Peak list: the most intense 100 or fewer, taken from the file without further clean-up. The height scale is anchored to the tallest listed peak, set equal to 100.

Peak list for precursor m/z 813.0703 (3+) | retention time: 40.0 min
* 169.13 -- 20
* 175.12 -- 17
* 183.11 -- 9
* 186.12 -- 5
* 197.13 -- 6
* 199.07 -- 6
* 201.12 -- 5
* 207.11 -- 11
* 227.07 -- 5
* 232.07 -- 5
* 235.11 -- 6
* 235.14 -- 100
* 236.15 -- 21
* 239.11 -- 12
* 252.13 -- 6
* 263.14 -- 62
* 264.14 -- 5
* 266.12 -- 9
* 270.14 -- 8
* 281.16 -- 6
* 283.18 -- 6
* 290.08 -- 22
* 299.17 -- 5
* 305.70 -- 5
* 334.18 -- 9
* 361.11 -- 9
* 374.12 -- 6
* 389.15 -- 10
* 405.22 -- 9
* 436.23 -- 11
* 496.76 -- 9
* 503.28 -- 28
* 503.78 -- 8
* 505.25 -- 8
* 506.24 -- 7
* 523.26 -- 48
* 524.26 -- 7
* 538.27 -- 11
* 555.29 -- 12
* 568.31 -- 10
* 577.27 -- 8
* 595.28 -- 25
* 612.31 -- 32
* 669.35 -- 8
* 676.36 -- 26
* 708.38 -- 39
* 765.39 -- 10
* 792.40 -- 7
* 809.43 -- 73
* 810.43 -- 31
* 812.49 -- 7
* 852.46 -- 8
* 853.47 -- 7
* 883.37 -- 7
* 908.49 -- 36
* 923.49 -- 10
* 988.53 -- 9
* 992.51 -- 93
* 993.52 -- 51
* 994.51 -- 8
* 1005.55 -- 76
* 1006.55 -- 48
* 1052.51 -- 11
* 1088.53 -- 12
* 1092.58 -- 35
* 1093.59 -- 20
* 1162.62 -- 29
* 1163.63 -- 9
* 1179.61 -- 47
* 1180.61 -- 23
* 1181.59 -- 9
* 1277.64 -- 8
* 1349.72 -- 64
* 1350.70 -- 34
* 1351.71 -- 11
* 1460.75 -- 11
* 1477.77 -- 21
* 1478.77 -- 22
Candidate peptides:
1. VYAC[Carbamidomethyl]EVTHQGLSSPVTK[Carbamidomethyl]SFNR, probability 90%
Modified residues: carbamidomethylation on C4 and carbamidomethylation on K17; Error: +1.4 ppm; Bonds covered: 13 of 20; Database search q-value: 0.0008; Order not shown by the fragments: V1-Y2, C4-H8, G10-L11, F19-N20
Assignments: 169.13 (internal PV-CO) | 175.12 (y1) | 183.11 (internal VT-H2O) | 197.13 (internal PV) | 201.12 (internal VT) | 207.11 (internal YA-CO) | 232.07 (internal AC[Carbamidomethyl]) | 235.11 (internal YA) | 235.14 (a2) | 236.15 (a2 iso1) | 239.11 (internal TH) | 263.14 (b2) | 264.14 (b2 iso1) | 266.12 (internal HQ) | 290.08 (internal C[Carbamidomethyl]E) | 299.17 (internal QGL) | 334.18 (b3) | 361.11 (internal AC[Carbamidomethyl]E) | 389.15 (internal C[Carbamidomethyl]EV) | 405.22 (y6++) | 436.23 (y3) | 503.28 (y8++) | 503.78 (y8++ iso1) | 505.25 (y4-H2O) | 506.24 (y4-NH3) | 523.26 (y4) | 524.26 (y4 iso1) | 708.38 (y5) | 792.40 (y6-NH3) | 809.43 (y6) | 810.43 (y6 iso1) | 908.49 (y7) | 988.53 (y8-NH3) | 1005.55 (y8) | 1052.51 (y18++) | 1092.58 (y9) | 1179.61 (y10) | 1180.61 (y10 iso1) | 1349.72 (y12) | 1460.75 (y13-NH3) | 1477.77 (y13) | 1478.77 (y13 iso1)

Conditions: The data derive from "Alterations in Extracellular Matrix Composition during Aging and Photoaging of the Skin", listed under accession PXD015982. The sample was prepared from Homo sapiens. Sample details: material: skin, inner arm (sun-protected); extract: cellular fraction (NaCl/CHAPS). Protein cleavage by trypsin. For these measurements the instrument was LTQ Orbitrap Velos.